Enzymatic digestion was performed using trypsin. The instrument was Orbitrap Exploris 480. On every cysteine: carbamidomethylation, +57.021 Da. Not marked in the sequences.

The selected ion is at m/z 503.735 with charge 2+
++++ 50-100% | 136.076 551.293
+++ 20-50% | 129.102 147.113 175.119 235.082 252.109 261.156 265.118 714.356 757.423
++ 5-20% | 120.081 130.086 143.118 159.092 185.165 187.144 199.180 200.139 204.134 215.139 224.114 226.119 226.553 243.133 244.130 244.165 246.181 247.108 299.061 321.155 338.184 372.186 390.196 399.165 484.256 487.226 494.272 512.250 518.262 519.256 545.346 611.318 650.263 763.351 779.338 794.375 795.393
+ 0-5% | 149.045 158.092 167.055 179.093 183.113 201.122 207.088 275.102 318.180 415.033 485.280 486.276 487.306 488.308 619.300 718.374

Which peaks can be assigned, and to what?
175.12 [y1]; 338.18 [y2]; 494.27 [y4]; 551.29 [y5]; 714.36 [y6]; 158.09 [y1-NH3]; 321.16 [y2-NH3]; 275.10 [b2-H2O]; 265.12 [a2]; 136.08 [immonium Y]

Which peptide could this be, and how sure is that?
EYYGGVYR
Confidence: firm

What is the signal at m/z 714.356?
The signal at m/z 714.356 is annotated y6: the last 6 residues (YGGVYR), charge 1+.